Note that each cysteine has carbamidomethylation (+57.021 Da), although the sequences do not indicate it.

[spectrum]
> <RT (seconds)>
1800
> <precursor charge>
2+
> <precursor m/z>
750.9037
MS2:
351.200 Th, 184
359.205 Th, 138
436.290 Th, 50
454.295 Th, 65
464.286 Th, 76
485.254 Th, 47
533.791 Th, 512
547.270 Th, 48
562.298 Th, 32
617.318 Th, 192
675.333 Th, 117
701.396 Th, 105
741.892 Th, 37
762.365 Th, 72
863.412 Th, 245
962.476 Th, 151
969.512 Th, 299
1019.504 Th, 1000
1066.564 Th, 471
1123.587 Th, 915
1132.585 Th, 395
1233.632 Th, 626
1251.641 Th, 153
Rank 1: GPITIGVTSGASTPDK (0.99)
Molecular formula: C64H109N17O24 | Theoretical neutral mass: 1499.7831 Da | Matched intensity: 53% | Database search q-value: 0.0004 | Order not shown by the fragments: G1-I3, G10-A11, S12-K16
Peak annotations:
mz,ion
351.200,b4-H2O
464.286,b5-H2O
547.270,y5
617.318,y13 2+
675.333,y7
741.892,prec-H2O 2+
762.365,y8
863.412,y9
962.476,y10
1019.504,y11
1132.585,y12
1233.632,y13

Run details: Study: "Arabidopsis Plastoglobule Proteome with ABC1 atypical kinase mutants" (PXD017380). Sample origin: Arabidopsis thaliana. Conditions of this sample: strain: Col-0; time: 2.5 weeks growth; medium: soil, 16 hour photoperiod. The protein sample was treated with trypsin for digestion. Mass spectrometer used: Q Exactive.